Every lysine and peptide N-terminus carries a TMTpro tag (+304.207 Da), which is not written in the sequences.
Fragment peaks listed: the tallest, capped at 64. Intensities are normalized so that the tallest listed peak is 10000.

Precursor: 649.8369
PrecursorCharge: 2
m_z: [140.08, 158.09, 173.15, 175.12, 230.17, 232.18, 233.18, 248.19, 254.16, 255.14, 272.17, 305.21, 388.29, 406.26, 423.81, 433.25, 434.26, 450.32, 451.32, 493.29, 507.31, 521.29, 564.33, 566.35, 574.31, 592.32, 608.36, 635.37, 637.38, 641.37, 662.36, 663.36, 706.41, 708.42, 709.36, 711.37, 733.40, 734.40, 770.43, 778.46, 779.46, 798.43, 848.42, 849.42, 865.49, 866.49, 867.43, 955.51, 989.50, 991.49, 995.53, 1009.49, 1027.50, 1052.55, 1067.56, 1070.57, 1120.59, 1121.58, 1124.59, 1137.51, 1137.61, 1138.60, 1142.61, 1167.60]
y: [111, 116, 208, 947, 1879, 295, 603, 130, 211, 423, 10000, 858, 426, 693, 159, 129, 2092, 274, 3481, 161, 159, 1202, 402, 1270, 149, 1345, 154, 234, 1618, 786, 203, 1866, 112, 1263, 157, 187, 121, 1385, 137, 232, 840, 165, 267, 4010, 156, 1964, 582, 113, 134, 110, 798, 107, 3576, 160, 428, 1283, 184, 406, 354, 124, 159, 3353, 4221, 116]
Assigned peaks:
- 158.09: y_1-NH3
- 175.12: y_1
- 254.16: y_2-H2O
- 255.14: y_2-NH3
- 272.17: y_2
- 305.21: whole tag
- 406.26: b_1
- 507.31: b_2
- 608.36: b_3
- 770.43: a_4
- 798.43: b_4
- 1009.49: b_6-H2O
- 1027.50: b_6
Call: TTTW(+3.99)NDPR
Probability correct: 90%
Modified residues: oxidation to kynurenine on W4
Precursor mass error: +0.4 ppm
Matched intensity: 29%
Backbone bonds with an ion: 6 of 7
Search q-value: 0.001
Precursor neutral mass: 1297.659 Da
Order taken from the database: N5-D6

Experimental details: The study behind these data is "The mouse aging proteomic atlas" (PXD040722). Sample organism: Mus musculus. Sample conditions: strain: C57BL/6J; genotype: wild type; mixed in run: ages 6, 15, 24 and 30 months. Protease for the digest: trypsin. What were the spectra measured on? Orbitrap Fusion Lumos.